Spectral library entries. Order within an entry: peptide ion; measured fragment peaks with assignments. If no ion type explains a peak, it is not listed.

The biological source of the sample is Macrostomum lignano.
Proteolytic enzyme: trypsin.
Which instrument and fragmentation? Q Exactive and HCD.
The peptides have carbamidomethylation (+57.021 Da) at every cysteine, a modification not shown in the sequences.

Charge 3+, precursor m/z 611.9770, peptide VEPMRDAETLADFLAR
ion 102.055: 17 <imm E>
ion 120.081: 46 <imm F>
ion 158.092: 4 <y(1)-NH3>
ion 175.119: 26 <y(1)>
ion 187.071: 3 <internal DA>
ion 187.144: 8 <internal TL-CO>
ion 197.128: 3 <internal TL-H2O>
ion 201.106: 4 <internal PM-CO>
ion 201.124: 100 <a(2)>
ion 215.139: 5 <internal TL>
ion 229.100: 3 <internal PM>
ion 229.119: 39 <b(2)>
ion 229.130: 6 <y(2)-NH3>
ion 233.164: 5 <internal FL-CO>
ion 235.107: 8 <internal DF-CO>
ion 246.156: 12 <y(2)>
ion 261.160: 4 <internal FL>
ion 263.102: 9 <internal DF>
ion 300.155: 4 <internal LAD>
ion 342.213: 5 <y(3)-NH3>
ion 359.241: 12 <y(3)>
ion 385.202: 4 <internal PMR>
ion 506.309: 56 <y(4)>
ion 621.336: 35 <y(5)>
ion 692.373: 43 <y(6)>
ion 700.309: 13 <internal PMRDAE>
ion 794.398: 7 <y(14)-H2O++>
ion 803.407: 84 <y(14)++>
ion 805.454: 7 <y(7)>
ion 906.500: 6 <y(8)>
ion 928.418: 5 <b(8)>
ion 1011.454: 5 <b(9)-H2O>
ion 1029.468: 5 <b(9)>
Certainty: firm

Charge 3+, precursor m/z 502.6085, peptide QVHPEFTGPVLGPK
ion 101.071: 10 <a(1)>
ion 110.072: 65 <imm H>
ion 120.081: 100 <imm F>
ion 129.102: 52 <y(1)-H2O>
ion 130.086: 16 <y(1)-NH3>
ion 147.113: 23 <y(1)>
ion 210.123: 14 <b(2)-H2O>
ion 226.154: 10 <y(2)-H2O>
ion 244.165: 42 <y(2)>
ion 254.149: 16 <internal GPV>
ion 270.181: 68 <internal VLG>
ion 287.143: 16 <b(5)-H2O++>
ion 301.187: 64 <y(3)>
ion 305.699: 18 <y(6)++>
ion 347.181: 29 <b(3)-H2O>
ion 348.165: 33 <b(3)-NH3>
ion 360.675: 9 <b(6)-H2O++>
ion 365.193: 13 <b(3)>
ion 414.271: 41 <y(4)>
ion 513.338: 14 <y(5)>
ion 574.261: 11 <b(5)-NH3>
ion 610.390: 23 <y(6)>
ion 667.412: 31 <y(7)>
Certainty: firm

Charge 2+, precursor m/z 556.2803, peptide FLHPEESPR
ion 102.055: 3 <imm E>
ion 110.072: 100 <imm H>
ion 112.087: 6 <imm R-NH3>
ion 120.081: 19 <imm F>
ion 158.092: 3 <y(1)-NH3>
ion 175.119: 14 <y(1)>
ion 199.108: 4 <internal PE-CO>
ion 227.102: 3 <internal PE>
ion 233.165: 6 <a(2)>
ion 235.119: 6 <internal HP>
ion 251.149: 3 <internal LH>
ion 255.146: 20 <y(2)-NH3>
ion 272.171: 7 <y(2)>
ion 357.673: 7 <y(6)++>
ion 359.203: 8 <y(3)>
ion 380.207: 10 <b(3)-H2O>
ion 398.220: 15 <b(3)>
ion 417.198: 15 <y(7)-H2O++>
ion 426.203: 9 <y(7)++>
ion 488.245: 8 <y(4)>
ion 617.287: 5 <y(5)>
ion 714.342: 69 <y(6)>
ion 851.400: 4 <y(7)>
Certainty: firm

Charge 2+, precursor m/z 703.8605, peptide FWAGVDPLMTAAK
ion 120.081: 100 <imm F>
ion 129.102: 12 <y(1)-H2O>
ion 130.086: 4 <y(1)-NH3>
ion 147.113: 7 <y(1)>
ion 159.092: 39 <imm W>
ion 183.150: 8 <internal PL-CO>
ion 200.140: 3 <y(2)-H2O>
ion 201.123: 4 <y(2)-NH3>
ion 211.145: 12 <internal PL>
ion 218.150: 7 <y(2)>
ion 230.129: 5 <internal WA-CO>
ion 258.123: 4 <internal WA>
ion 272.124: 3 <internal GVD>
ion 289.188: 8 <y(3)>
ion 306.160: 72 <a(2)>
ion 315.146: 5 <internal WAG>
ion 326.172: 8 <internal DPL>
ion 334.155: 48 <b(2)>
ion 342.184: 9 <internal PLM>
ion 343.162: 6 <internal AGVD>
ion 390.235: 18 <y(4)>
ion 405.192: 3 <b(3)>
ion 443.230: 6 <internal PLMT>
ion 462.213: 3 <b(4)>
ion 514.271: 6 <internal PLMTA>
ion 521.275: 13 <y(5)>
ion 585.303: 4 <internal PLMTAA>
ion 713.399: 3 <y(7)-H2O>
ion 731.413: 46 <y(7)>
ion 846.442: 11 <y(8)>
ion 1002.531: 10 <y(10)>
ion 1073.567: 21 <y(11)>
Certainty: firm